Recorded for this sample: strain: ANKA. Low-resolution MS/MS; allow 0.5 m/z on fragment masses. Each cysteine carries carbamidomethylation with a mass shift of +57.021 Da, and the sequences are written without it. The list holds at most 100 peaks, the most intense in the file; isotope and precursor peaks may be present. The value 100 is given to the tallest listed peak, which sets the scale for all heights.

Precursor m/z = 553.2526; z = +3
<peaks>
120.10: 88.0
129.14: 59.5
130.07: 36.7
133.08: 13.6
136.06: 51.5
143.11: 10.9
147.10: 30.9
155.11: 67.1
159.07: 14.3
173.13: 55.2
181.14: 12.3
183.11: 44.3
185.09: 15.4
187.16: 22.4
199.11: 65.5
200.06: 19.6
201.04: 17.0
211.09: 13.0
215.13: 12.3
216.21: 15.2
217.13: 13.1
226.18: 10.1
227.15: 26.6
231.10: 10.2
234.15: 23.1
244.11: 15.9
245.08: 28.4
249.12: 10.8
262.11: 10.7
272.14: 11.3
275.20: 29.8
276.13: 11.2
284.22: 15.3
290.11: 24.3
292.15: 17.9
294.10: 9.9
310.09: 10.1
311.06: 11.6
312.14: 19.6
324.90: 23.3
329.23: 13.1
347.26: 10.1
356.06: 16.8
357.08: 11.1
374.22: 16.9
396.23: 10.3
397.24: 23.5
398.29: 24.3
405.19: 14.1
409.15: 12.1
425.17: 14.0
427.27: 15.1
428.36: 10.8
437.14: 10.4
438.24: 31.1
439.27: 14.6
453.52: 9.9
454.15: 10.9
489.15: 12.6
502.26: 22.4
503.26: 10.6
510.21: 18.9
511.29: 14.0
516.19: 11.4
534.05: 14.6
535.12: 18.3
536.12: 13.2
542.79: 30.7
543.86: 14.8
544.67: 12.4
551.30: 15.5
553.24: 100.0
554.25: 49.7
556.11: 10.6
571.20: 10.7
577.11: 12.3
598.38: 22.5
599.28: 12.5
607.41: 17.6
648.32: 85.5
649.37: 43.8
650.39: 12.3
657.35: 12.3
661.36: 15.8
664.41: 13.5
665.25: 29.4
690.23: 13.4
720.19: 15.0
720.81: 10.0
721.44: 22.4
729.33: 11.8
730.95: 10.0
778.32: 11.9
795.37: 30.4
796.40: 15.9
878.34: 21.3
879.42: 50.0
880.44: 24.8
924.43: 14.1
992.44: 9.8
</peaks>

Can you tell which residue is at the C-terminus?
K = lysine.

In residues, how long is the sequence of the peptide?
It contains 13 residues.

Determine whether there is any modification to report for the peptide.
No reportable modification.

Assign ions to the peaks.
{"147.10": "y1", "275.20": "y2", "438.24": "y3", "648.32": "y5", "795.37": "y6", "398.29": "y6(2+)", "924.43": "y7", "542.79": "y8(2+)", "607.41": "y9(2+)", "665.25": "y10(2+)", "729.33": "y11(2+)", "129.14": "y1-H2O", "312.14": "b3-H2O", "173.13": "a2", "120.10": "imm F", "136.06": "imm Y", "649.37": "y5 isotope", "796.40": "y6 isotope"}

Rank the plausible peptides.
EAEDECEFPLYKK (almost certain, 99%)

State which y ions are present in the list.
y1, y2, y3, y5, y6, y7, y8, y9, y10 and y11.